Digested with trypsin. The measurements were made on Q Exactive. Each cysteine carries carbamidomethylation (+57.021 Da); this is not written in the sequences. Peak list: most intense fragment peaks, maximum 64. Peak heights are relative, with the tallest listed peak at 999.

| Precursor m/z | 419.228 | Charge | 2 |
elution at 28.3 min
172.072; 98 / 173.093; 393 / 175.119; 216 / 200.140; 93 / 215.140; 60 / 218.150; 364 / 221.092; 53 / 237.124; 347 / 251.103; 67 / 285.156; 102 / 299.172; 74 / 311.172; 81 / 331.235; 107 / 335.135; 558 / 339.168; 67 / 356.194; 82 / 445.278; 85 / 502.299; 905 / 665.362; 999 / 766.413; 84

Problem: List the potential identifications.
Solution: ATYGNIAK 0.99

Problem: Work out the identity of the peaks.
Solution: 218.150 y2, 331.235 y3, 445.278 y4, 502.299 y5, 665.362 y6, 766.413 y7, 173.093 b2, 200.140 y2-H2O, 172.072 GN internal, 221.092 YG internal, 285.156 GNI internal, 299.172 NIA internal, 335.135 YGN internal, 356.194 GNIA internal

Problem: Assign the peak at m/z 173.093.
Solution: The m/z 173.093 peak is b2, meaning the first 2 residues (AT), charge 1+.

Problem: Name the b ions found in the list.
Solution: b2.

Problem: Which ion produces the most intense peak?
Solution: m/z 665.362 is identified as y6, representing the last 6 residues (YGNIAK), charge 1+.